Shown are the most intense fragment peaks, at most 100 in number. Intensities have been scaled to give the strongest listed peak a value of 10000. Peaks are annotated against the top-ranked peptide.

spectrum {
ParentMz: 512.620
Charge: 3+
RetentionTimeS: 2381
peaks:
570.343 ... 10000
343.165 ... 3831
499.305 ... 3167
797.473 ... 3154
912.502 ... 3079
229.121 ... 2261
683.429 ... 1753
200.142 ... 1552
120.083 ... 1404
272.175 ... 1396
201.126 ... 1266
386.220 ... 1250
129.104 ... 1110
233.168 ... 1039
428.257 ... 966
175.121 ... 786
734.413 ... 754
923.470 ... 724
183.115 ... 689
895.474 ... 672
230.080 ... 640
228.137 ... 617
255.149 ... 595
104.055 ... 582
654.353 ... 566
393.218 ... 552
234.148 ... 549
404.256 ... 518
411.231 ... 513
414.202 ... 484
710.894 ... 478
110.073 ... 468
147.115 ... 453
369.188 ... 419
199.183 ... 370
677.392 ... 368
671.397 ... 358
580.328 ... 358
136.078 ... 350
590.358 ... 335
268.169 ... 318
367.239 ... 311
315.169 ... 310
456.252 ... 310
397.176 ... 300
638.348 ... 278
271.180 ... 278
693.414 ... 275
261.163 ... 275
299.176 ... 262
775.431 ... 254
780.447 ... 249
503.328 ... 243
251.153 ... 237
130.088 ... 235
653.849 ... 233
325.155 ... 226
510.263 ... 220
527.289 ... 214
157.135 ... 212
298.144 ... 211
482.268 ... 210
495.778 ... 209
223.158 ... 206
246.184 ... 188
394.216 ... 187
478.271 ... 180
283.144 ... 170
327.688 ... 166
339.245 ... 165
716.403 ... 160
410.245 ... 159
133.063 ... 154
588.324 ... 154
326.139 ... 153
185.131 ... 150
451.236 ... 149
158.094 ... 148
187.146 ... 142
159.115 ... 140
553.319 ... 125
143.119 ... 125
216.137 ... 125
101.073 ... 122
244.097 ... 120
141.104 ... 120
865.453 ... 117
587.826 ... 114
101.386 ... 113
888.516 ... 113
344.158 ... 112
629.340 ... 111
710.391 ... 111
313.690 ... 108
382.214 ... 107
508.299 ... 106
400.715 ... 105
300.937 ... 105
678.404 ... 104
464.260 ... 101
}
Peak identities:
147.115 → y1
234.148 → y2
404.256 → y4
503.328 → y5
590.358 → y6
677.392 → y7
734.413 → y8
865.453 → y9
638.348 → y13 2+
261.163 → b2
671.397 → b6
129.104 → y1-H2O
130.088 → y1-NH3
216.137 → y2-H2O
716.403 → y8-H2O
629.340 → y13-H2O 2+
327.688 → b6-NH3 2+
233.168 → a2
104.055 → imm M
120.083 → imm F
Best hit: FIKPANMGSSVGISK [90%]
Modifications: none; Monoisotopic mass: 1534.8177 Da; Explained intensity: 15%; Cleavages seen: 9 of 14; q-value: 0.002; Protein's organism: Carnobacterium divergens; Neutral mass: 1534.838 Da; Termini: one end was not made by the enzyme; Residues the ladder does not order: F1-I2, K3-N6, G12-I13

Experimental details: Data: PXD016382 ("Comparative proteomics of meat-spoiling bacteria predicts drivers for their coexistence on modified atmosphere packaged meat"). Conditions of this sample: material: bacterial cells; medium: meat simulation medium; time: exponential growth phase. Digest: trypsin. MS instrument: Q Exactive HF-X | fragmentation: HCD.